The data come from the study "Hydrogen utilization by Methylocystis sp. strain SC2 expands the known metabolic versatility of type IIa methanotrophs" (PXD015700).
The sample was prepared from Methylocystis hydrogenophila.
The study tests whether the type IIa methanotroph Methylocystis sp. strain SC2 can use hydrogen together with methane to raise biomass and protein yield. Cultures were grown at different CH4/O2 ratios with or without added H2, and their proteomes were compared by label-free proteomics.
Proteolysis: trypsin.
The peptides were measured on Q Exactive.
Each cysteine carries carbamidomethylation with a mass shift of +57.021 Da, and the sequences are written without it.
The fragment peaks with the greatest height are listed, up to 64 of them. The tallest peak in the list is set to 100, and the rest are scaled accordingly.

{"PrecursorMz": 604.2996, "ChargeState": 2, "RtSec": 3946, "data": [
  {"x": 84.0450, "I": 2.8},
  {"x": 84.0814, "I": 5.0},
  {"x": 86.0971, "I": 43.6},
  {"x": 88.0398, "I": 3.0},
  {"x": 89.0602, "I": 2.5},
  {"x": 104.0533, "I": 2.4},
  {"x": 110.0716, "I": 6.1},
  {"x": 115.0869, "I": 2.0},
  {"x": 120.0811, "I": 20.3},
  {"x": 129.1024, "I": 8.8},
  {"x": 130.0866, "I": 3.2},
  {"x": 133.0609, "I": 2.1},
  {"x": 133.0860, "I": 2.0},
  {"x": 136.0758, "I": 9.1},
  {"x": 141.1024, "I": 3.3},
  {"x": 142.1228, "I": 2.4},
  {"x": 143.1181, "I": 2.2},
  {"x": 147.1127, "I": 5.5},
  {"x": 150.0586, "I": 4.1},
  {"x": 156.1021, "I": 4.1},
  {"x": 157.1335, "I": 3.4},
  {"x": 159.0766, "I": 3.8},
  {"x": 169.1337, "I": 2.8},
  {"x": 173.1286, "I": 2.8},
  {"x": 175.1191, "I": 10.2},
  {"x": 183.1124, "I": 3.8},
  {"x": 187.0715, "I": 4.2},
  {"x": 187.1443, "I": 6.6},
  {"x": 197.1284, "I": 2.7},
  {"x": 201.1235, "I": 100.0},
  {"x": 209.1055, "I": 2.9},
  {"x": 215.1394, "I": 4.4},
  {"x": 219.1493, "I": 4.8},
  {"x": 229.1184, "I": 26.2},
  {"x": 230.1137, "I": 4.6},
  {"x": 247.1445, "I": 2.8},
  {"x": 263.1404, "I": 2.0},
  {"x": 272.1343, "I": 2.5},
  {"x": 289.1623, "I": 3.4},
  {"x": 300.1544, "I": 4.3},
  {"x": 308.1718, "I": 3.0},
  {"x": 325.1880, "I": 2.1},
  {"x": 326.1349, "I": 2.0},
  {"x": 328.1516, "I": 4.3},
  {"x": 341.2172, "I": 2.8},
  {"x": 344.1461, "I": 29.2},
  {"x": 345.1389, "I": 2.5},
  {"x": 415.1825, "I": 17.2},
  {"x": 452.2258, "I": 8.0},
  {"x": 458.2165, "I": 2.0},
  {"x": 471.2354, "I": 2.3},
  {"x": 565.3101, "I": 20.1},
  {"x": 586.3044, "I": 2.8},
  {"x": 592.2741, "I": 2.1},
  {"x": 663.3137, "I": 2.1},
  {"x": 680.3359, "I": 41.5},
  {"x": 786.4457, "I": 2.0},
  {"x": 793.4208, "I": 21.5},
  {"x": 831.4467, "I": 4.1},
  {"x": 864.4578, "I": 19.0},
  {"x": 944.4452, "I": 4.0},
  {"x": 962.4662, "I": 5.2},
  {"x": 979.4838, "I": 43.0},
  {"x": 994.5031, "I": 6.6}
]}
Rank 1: DIDAIDLYNR (confidence 0.99)
Modified residues: none | Theoretical neutral mass: 1206.5881 Da | Share of listed intensity explained: 72% | Backbone bonds with an ion: 8 of 9 | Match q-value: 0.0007 | Neutral mass: 1206.585 Da | Stretches of unproven order: D1-I2
Peak labels: a2 = 201.1235; imm. L/I = 86.0971; y8 = 979.4838; y5 = 680.3359; b3 = 344.1461; b2 = 229.1184; y6 = 793.4208; y4 = 565.3101; y7 = 864.4578; b4 = 415.1825; y1 = 175.1191; imm. Y = 136.0758; y3 = 452.2258; y8-17 = 962.4662; int IDA = 300.1544; int DA = 187.0715; int DA-28 = 159.0766; y2 = 289.1623; a1 = 88.0398; y2-17 = 272.1343; y5-17 = 663.3137; b3-18 = 326.1349